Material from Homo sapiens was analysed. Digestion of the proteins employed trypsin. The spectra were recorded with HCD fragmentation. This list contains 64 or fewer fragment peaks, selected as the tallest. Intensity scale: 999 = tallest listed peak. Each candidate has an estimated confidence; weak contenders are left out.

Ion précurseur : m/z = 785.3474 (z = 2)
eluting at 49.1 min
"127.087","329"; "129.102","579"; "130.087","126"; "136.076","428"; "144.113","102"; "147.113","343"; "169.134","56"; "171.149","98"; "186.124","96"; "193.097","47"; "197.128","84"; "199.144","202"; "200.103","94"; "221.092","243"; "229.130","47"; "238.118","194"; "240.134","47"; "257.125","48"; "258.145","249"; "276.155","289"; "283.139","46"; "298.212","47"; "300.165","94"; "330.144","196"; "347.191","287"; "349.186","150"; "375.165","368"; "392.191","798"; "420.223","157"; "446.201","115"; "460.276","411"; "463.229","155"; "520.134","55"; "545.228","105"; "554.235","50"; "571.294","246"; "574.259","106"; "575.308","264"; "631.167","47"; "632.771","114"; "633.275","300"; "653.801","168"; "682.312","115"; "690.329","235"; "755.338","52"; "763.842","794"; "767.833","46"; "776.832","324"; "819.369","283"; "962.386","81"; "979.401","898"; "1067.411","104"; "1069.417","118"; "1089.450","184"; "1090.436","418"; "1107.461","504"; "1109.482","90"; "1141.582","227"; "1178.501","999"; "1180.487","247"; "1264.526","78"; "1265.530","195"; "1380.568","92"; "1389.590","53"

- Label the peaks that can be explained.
  147.11 y1, 276.16 y2, 347.19 y3, 460.28 y4, 575.31 y5, 690.33 y6, 819.37 y7, 979.40 y8, 1107.46 y9, 554.24 y9++, 1178.50 y10, 653.80 y11++, 682.31 y12++, 392.19 b3, 463.23 b4, 129.10 y1-H2O, 130.09 y1-NH3, 258.15 y2-H2O, 1089.45 y9-H2O, 1090.44 y9-NH3, 545.23 y9-H2O++, 375.17 b3-NH3, 446.20 b4-NH3, 574.26 b5-NH3, 776.83 precursor-NH3++, 186.12 internal-GK, 200.10 internal-AQ, 520.13 internal-C[Carbamidomethyl]EDD, 136.08 Y immonium

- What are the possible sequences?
  1. [Carbamyl]-YGKAQC[Carbamidomethyl]EDDLAEK | 99%